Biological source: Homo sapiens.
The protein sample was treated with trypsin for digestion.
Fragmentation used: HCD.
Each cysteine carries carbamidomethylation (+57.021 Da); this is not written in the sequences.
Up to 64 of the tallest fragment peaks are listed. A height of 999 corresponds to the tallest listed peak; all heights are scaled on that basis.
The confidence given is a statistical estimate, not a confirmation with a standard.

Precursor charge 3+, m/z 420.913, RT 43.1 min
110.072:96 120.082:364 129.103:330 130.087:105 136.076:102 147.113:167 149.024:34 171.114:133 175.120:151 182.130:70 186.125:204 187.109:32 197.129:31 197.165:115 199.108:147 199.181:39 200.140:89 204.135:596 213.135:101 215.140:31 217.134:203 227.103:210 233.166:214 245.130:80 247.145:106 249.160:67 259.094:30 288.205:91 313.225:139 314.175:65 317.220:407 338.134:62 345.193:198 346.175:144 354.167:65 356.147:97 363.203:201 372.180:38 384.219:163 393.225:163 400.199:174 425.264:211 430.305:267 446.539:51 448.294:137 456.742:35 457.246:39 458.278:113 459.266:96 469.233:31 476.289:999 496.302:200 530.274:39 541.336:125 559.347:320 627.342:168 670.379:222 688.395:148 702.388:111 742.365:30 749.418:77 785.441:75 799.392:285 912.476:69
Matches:
  KAYLPQ[+0.9840]ELLGK (secure, 99%)
Modifications: deamidation on Q6
Molecular formula: C59H97N13O17
Cleavages seen: 9 of 10
From protein: Small ribosomal subunit protein mS29 (DAP3, P51398)
Protein positions: 321-331
Order not shown by the fragments: K1-A2
Annotated peaks:
476.289	b4
204.135	y2
317.220	y3
129.103	y1-H2O
559.347	y5
430.305	y4
670.379	y6-H2O
227.103	PQ[+0.9840] internal
186.125	y2-H2O
363.203	b3
345.193	b3-H2O
147.113	y1
384.219	y7-H2O++
393.225	y7++
688.395	y6
199.108	PQ[+0.9840]-CO internal
346.175	b3-NH3
448.294	a4
171.114	LG internal
541.336	y5-H2O
458.278	b4-H2O
702.388	b6
130.087	y1-NH3
136.076	immonium Y
356.147	PQ[+0.9840]E internal
459.266	b4-NH3
200.140	b2
785.441	y7
182.130	b2-H2O
354.167	Q[+0.9840]EL-H2O internal
338.134	PQ[+0.9840]E-H2O internal
372.180	Q[+0.9840]EL internal
187.109	y2-NH3
469.233	LPQ[+0.9840]E internal
259.094	Q[+0.9840]E internal